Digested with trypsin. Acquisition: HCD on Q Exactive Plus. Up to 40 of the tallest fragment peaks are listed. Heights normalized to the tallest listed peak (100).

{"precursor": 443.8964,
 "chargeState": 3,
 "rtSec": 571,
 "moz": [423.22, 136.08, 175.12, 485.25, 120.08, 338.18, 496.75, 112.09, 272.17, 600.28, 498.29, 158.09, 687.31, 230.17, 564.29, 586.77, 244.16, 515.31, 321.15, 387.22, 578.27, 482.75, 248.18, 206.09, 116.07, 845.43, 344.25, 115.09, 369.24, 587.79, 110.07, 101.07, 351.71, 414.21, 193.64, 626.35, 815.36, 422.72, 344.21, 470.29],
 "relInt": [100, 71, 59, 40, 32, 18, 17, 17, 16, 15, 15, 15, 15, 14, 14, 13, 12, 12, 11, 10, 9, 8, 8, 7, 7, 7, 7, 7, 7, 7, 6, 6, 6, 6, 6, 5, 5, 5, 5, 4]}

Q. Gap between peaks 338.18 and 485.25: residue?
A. A gap of 147.07 fits phenylalanine (F), residue mass 147.07.

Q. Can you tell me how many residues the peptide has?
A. Its length is 8 residues.

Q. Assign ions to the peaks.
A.
y1 +R 175.12
y2 +Y 338.18
y3 +F 485.25
y4 +D 600.28
y5 +S 687.31
b1^2 +[+229.1629]-R 193.64
b2 +E 515.31
b5 +QSD 845.43
b5^2 423.22
b6^2 +F 496.75
y1-17 158.09
y2-17 321.15
b2-17 498.29
b3-17 626.35
b5-18^2 414.21
Imm-Q 101.07
Imm-R-17 112.09
Imm-F 120.08
Imm-Y 136.08
whole tag 230.17

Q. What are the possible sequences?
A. {"[+229.1629]-REQSDFYR": "confident, 99%"}

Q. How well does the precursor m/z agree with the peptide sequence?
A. Using the theoretical m/z of 443.8965, one obtains an error of -0.2 ppm.